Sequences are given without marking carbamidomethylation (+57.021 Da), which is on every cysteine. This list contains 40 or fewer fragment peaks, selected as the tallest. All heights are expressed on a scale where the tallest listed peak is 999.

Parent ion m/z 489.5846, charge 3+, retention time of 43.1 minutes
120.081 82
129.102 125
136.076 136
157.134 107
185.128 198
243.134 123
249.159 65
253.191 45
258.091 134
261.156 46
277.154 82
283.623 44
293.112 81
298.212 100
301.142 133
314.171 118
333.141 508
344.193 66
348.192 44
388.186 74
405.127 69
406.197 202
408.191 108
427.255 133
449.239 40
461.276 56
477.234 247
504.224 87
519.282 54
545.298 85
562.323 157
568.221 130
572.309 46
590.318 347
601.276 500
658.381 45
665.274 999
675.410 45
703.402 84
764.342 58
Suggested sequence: LALEYIVPCM[+15.9949]NK, 0.99
Modified residues: oxidation on M10
Theoretical neutral mass: 1465.7309 Da
Error: +0.7 ppm
Share of listed intensity explained: 92%
Backbone bonds with an ion: 9 of 11
Source protein: Egl nine homolog 1 (EGLN1, Q9GZT9)
Species: Homo sapiens
Measured neutral mass: 1465.732 Da
Stretches of unproven order: L1-A2, N11-K12
Peak assignments:
mz,ion
129.10,y_1-H2O+
136.08,imm. Y
157.13,a_2+
185.13,b_2+
243.13,internal-LE
249.16,internal-YI-CO
258.09,internal-PC
261.16,y_2+
277.15,internal-YI
293.11,internal-EY
298.21,b_3+
301.14,y_5-CH4SO++
314.17,internal-ALE
333.14,y_5++
344.19,y_3-CH4SO+
388.19,internal-LEY-H2O
405.13,internal-PCM[+15.9949]
406.20,internal-LEY
408.19,y_3+
427.26,b_4+
477.23,internal-ALEY
504.22,y_4-CH4SO+
519.28,internal-LEYI
562.32,a_5+
568.22,y_4+
572.31,b_5-H2O+
590.32,b_5+
601.28,y_5-CH4SO+
665.27,y_5+
675.41,a_6+
703.40,b_6+
764.34,y_6+

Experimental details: Sample source (organism): Homo sapiens. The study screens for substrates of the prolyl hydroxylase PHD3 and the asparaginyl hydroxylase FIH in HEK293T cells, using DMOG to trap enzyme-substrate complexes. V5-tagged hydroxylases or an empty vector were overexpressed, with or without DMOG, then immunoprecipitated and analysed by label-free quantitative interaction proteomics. Sample details: strain: HEK293T; medium: DMEM with 10% fetal calf serum and 2 mM glutamine; method: Q Exactive, HCD, label-free. The proteins were cleaved with trypsin. Fragmentation by HCD.